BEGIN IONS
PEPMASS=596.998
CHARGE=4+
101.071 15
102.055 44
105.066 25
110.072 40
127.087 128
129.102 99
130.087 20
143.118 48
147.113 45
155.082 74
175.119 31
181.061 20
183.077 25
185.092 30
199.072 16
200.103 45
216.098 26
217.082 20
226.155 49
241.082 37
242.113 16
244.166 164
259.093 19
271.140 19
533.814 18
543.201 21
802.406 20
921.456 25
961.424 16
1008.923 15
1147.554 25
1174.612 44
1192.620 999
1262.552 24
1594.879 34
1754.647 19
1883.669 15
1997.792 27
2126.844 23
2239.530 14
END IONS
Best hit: GPSQEEEDNHSDEEDRASEPK
Conf.: 90%
PTMs: none
Elemental formula: C93H141N29O45
Share of listed intensity explained: 33%
Bonds covered: 6 of 20
Protein: Zinc finger CCCH domain-containing protein 18 (ZC3H18, Q86VM9)
Protein positions: 57-77
Protein's organism: Homo sapiens
What each peak is: [(101.071, "Q immonium"), (102.055, "E immonium"), (110.072, "H immonium"), (127.087, "a2"), (129.102, "y1-18"), (130.087, "y1-17"), (147.113, "y1"), (155.082, "b2"), (226.155, "y2-18"), (242.113, "b3"), (244.166, "y2"), (802.406, "y7"), (1262.552, "y11"), (1997.792, "y17-18"), (2126.844, "y18-17")]

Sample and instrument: Species of origin: Homo sapiens. Cleavage enzyme: trypsin. Data acquired on Q Exactive. Fragment m/z values are singly charged equivalents where a charge could be assigned, and as recorded otherwise.